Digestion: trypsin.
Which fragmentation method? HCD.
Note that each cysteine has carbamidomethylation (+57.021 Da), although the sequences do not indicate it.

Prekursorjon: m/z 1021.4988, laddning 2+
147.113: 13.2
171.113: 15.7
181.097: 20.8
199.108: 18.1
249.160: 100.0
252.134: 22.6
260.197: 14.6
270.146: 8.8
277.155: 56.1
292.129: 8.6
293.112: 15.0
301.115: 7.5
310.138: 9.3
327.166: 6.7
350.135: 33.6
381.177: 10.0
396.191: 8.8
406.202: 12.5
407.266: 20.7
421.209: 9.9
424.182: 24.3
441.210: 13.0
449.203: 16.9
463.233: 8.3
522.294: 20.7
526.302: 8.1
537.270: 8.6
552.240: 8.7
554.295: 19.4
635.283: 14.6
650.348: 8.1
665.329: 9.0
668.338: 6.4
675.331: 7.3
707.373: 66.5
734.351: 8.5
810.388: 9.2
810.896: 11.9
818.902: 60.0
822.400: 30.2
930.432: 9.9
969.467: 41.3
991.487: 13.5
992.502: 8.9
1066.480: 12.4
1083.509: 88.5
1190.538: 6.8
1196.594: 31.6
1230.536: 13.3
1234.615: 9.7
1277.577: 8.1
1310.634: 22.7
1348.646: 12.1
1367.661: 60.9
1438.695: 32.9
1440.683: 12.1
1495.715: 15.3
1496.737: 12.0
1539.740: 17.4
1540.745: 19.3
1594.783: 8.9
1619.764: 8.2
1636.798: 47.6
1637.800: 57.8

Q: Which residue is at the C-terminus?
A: K, lysine.

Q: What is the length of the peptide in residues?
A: The peptide has 18 residues.

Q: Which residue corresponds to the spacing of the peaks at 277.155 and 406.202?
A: A difference of 129.047 is observed; it matches glutamate (E), residue mass 129.043.

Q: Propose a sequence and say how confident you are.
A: LYEPTAGNINFDGQDFLK, 99%

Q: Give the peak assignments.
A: 249.160 is a2, 1083.509 is y9, 707.373 is y6, 1367.661 is y12, 818.902 is y15++, 1637.800 is y15 isotope, 277.155 is b2, 1636.798 is y15, 969.467 is y8, 1438.695 is y13, 1196.594 is y10, 822.400 is y7, 1310.634 is y11, 252.134 is int. PTA-H2O, 181.097 is int. PT-H2O, 522.294 is y4, 407.266 is y3, 554.295 is int. PTAGNI, 1540.745 is y14 isotope, 199.108 is int. PT, 1539.740 is y14, 171.113 is int. PT-CO, 293.112 is int. YE, 260.197 is y2, 147.113 is y1, 441.210 is int. PTAGN, 406.202 is b3, 1066.480 is y9-NH3, 810.896 is y15-NH3++ isotope, 810.388 is y15-NH3++, 270.146 is int. PTA, 1619.764 is y15-NH3, 650.348 is y5, 301.115 is int. DGQ, 675.331 is b6, 327.166 is int. PTAG

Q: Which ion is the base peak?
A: m/z 249.160 corresponds to a2, i.e. the first 2 residues (LY), charge 1+, minus CO.

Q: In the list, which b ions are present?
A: b2, b3 and b6.

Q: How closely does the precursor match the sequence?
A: By calculation the m/z is 1021.4969, which means an error of +1.8 ppm.

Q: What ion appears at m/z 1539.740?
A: What appears at m/z 1539.740 is y14, namely the last 14 residues (TAGNINFDGQDFLK), charge 1+.